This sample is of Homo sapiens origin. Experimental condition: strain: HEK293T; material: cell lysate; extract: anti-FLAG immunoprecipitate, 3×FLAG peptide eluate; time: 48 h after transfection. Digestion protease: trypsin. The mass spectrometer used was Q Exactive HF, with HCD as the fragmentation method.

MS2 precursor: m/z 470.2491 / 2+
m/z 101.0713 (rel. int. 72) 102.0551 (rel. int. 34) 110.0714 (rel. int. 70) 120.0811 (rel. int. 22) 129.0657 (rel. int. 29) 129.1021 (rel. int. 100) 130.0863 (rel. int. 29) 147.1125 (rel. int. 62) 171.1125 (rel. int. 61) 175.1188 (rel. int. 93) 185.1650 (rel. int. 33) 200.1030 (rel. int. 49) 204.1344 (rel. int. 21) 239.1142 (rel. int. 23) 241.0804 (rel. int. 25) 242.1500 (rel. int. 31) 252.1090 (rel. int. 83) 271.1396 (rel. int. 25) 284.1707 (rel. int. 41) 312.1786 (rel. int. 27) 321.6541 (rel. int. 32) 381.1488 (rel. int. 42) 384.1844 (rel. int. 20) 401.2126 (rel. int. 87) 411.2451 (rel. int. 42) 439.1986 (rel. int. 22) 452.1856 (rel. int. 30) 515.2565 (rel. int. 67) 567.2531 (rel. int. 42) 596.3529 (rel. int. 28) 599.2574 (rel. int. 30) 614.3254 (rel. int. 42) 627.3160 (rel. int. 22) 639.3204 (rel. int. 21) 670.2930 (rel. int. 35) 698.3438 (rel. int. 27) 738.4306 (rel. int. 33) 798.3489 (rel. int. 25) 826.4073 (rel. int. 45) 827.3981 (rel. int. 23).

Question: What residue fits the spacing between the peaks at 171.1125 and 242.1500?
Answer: It works out to 71.0375, which fits alanine (A) (residue mass 71.0371).

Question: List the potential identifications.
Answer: LGAADIDHK
Match confidence: near certain, 99%

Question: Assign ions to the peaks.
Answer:
immonium H: 110.0714
y1-H2O: 129.1021
y1-NH3: 130.0863
y1: 147.1125
b2: 171.1125
int(GAA): 200.1030
b3: 242.1500
y2: 284.1707
y5: 627.3160
y6: 698.3438
y8: 826.4073

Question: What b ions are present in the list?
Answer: b2 and b3.

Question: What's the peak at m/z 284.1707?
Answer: For m/z 284.1707, the assignment is y2: the last 2 residues (HK), charge 1+.